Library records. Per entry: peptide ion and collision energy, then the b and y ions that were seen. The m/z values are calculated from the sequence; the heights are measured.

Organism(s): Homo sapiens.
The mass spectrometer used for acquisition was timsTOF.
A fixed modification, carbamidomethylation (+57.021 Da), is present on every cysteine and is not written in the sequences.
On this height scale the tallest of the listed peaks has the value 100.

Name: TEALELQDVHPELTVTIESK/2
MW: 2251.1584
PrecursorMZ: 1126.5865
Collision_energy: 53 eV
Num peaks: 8
476.271 57 y4
544.261 89 b5
577.319 44 y5
657.345 55 b6
676.388 27 y6
999.499 11 b9
1116.615 34 y10
1253.674 100 y11

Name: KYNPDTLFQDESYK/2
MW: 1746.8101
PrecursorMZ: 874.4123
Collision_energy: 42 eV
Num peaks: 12
397.208 67 y3
503.261 93 b4
526.251 22 y4
618.288 63 b5
641.278 100 y5
719.336 64 b6
832.420 28 b7
916.405 16 y7
979.488 32 b8
1130.536 63 y9
1342.616 36 y11
1456.659 36 y12

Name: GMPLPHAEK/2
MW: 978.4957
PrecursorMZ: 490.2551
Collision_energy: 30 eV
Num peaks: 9
276.155 43 y2
286.122 100 b3
347.193 78 y3
484.251 56 y4
581.304 57 y5
633.318 62 b6
694.388 71 y6
791.441 78 y7
922.482 28 y8

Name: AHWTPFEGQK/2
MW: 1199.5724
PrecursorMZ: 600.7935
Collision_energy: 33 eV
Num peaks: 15
209.103 24 b2
275.171 17 y2
332.193 13 y3
395.183 38 b3
461.235 13 y4
496.230 30 b4
608.304 13 y5
705.357 100 y6
740.352 15 b6
806.404 52 y7
869.394 10 b7
926.416 35 b8
992.484 24 y8
1054.474 12 b9
1129.542 7 y9

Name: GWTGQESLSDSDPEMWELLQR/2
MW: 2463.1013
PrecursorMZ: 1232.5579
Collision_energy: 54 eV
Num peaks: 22
303.178 56 y2
345.156 31 b3
416.262 50 y3
529.346 50 y4
530.236 30 b5
658.388 91 y5
659.278 82 b6
746.310 96 b7
844.468 100 y6
859.394 6 b8
946.427 34 b9
975.508 44 y7
1061.453 35 b10
1104.551 15 y8
1148.485 44 b11
1201.603 62 y9
1263.512 47 b12
1316.630 24 y10
1403.662 15 y11
1518.689 21 y12
1605.721 18 y13
1620.648 47 b15

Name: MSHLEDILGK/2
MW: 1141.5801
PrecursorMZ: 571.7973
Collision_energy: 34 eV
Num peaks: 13
317.218 41 y3
356.139 78 b3
430.302 80 y4
469.223 54 b4
545.329 49 y5
598.265 17 b5
674.372 100 y6
713.292 43 b6
787.456 7 y7
826.376 42 b7
924.515 35 y8
939.460 9 b8
1011.547 31 y9

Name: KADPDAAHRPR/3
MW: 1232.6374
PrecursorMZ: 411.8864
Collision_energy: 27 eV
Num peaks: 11
272.172 7 y2
354.207 75 y6 2+
411.720 66 y7 2+
428.273 11 y3
460.246 100 y8 2+
517.760 48 y9 2+
553.279 67 y10 2+
565.332 11 y4
636.369 23 y5
707.406 17 y6
822.433 33 y7

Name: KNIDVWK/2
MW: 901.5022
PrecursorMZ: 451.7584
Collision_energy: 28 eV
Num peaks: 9
333.192 99 y2
356.229 51 b3
432.261 100 y3
471.256 42 b4
547.287 32 y4
570.325 61 b5
660.372 72 y5
756.404 29 b6
774.414 84 y6

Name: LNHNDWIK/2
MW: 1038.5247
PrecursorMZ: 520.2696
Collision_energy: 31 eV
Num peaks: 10
365.193 33 b3
446.276 59 y3
479.236 57 b4
561.303 39 y4
594.263 48 b5
675.346 100 y5
780.342 42 b6
812.405 61 y6
893.426 43 b7
926.448 54 y7

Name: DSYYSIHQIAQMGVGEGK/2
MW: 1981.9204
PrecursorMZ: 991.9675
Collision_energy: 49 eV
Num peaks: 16
333.177 100 y3
390.198 52 y4
489.267 63 y5
546.288 74 y6
616.225 55 b5
677.329 47 y7
805.387 43 y8
866.368 71 b7
876.424 56 y9
989.508 25 y10
994.427 51 b8
1107.510 80 b9
1117.567 34 y11
1178.548 20 b10
1254.626 51 y12
1494.668 37 b13

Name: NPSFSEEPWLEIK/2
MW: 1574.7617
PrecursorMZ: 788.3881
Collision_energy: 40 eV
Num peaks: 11
389.239 82 y3
446.203 78 b4
502.324 100 y4
533.235 75 b5
785.456 74 y6
791.321 28 b7
914.498 32 y7
1043.541 30 y8
1074.453 72 b9
1130.573 55 y9
1277.641 45 y10